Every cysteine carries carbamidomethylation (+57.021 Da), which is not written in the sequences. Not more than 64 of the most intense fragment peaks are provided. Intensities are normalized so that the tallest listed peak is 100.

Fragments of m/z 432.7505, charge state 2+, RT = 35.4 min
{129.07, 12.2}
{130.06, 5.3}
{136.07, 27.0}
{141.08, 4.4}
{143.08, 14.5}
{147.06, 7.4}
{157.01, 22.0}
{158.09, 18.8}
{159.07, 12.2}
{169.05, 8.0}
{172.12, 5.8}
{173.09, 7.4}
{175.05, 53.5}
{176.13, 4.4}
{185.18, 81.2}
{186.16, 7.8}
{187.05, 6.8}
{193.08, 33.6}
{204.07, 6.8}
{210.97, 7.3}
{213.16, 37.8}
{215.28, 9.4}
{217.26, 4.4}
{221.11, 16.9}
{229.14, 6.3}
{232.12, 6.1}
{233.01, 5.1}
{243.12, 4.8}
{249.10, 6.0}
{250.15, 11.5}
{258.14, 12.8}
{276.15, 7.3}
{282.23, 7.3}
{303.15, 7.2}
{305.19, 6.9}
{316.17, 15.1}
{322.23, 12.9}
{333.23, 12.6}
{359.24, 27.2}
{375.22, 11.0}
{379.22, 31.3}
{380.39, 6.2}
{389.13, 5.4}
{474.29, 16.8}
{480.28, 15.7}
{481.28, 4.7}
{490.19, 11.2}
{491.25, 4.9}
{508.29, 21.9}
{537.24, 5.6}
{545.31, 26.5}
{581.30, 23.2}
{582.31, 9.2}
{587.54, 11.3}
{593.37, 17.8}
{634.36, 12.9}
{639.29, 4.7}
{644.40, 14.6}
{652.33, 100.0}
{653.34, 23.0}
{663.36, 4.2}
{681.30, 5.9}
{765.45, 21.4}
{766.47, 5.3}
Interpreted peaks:
y1+ +R 175.05
y2+ +G 232.12
y3+ +T 333.23
y4+ +F 480.28
y5+ +T 581.30
y6+ +A 652.33
y7+ +L 765.45
b2+ +VL 213.16
y1-H2O+ 157.01
y3-NH3+ 316.17
y6-H2O+ 634.36
a2+ 185.18
y4+ M+1 481.28
y5+ M+1 582.31
y6+ M+1 653.34
y7+ M+1 766.47
Proposed sequence: VLATFTGR
Estimated confidence: almost certain, 99%
Mods: none
Formula: C39H65N11O11
Share of listed intensity explained: 45%
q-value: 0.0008
Observed mass: 863.486 Da
Order not fixed by the main ion series: none

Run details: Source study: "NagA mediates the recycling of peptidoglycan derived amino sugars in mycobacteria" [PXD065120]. Sample source (organism): Mycolicibacterium smegmatis. Recorded for this sample: material: whole cells; medium: Middlebrook 7H9; time: mid-exponential phase (OD600 0.8); genotype: nagA deletion mutant. Proteins were cut into peptides with trypsin. Tandem mass spectra were obtained on Orbitrap Fusion. The fragment scans are low resolution (about ±0.5 m/z).